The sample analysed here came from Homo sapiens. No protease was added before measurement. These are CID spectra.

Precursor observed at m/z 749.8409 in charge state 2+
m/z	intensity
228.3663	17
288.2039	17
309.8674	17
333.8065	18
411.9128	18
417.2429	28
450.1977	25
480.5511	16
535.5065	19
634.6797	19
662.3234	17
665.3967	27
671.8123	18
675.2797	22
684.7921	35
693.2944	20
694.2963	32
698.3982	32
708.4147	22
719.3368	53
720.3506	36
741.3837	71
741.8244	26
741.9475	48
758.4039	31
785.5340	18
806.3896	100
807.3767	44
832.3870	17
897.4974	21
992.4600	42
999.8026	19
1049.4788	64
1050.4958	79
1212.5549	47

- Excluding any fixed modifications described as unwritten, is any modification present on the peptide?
  No, nothing to report.

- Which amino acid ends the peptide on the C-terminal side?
  Residue: leucine or isoleucine (L/I).

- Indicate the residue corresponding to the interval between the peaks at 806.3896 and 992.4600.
  Peak-to-peak difference 186.0704; matches tryptophan (W), residue mass 186.0793.

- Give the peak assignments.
  288.20 [y(2) +RI], 417.24 [y(3) +E], 662.32 [y(5) +NM], 719.34 [y(6) +G], 806.39 [y(7) +S], 992.46 [y(8) +W], 1049.48 [y(9) +G], 1212.55 [y(10) +Y], 450.20 [b(4)], 693.29 [b(6) +GW], 675.28 [b(6)-H2O]

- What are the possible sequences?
  ASQYGWSGNMERI
Assignment confidence: high, 99%
Could also be: none found

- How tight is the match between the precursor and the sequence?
  Using the theoretical m/z of 749.8408, one obtains an error of +0.1 ppm.

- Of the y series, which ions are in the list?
  y2, y3, y5, y6, y7, y8, y9 and y10.

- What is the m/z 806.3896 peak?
  mz=806.3896; ion=y(7); description=the last 7 residues (SGNMERI), charge 1+